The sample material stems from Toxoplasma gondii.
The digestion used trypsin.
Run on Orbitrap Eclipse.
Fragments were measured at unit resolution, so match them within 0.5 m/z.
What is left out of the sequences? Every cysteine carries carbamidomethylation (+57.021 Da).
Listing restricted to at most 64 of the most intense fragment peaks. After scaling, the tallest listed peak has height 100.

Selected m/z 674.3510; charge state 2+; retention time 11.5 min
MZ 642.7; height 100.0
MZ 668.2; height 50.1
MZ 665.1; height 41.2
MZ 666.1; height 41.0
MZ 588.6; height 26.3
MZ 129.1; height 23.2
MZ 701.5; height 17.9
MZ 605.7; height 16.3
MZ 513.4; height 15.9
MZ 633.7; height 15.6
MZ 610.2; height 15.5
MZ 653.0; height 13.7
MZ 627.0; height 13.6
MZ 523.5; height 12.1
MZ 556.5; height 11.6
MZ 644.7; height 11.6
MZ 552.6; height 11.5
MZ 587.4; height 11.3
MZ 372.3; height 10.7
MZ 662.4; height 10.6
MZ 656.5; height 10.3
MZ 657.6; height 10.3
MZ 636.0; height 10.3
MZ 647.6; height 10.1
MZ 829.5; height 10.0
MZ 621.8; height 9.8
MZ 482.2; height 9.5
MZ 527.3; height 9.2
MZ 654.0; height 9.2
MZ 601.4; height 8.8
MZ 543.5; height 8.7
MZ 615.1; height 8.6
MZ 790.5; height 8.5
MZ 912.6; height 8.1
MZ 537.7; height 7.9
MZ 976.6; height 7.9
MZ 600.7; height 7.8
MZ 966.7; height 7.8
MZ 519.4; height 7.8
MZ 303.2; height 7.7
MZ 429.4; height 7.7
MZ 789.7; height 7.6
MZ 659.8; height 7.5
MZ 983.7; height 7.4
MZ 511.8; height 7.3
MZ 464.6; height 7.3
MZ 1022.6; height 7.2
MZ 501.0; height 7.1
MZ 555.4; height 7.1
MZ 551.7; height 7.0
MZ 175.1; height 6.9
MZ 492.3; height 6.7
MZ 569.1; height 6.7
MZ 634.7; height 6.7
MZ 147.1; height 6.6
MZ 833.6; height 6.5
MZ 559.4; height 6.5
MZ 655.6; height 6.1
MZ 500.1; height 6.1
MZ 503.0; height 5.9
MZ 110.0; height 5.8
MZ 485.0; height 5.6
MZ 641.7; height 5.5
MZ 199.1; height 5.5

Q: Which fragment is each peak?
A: y1 at 147.1; y3 at 303.2; y7 at 701.5; y8 at 829.5; y9 at 976.6; y11(2+) at 588.6; b4 at 372.3; b5 at 519.4; b6 at 647.6; b10(2+) at 523.5; b12(2+) at 601.4; y1-18 at 129.1; y6-17 at 587.4; prec-18(2+) at 665.1

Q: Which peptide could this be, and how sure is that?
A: GDKAM(+15.99)KPTAEGVK
Chance of being right: 99%

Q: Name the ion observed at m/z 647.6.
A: The peak at m/z 647.6 comes from b6, that is, the first 6 residues (GDKAMK), charge 1+.

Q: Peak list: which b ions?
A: b4, b5, b6, b10 and b12.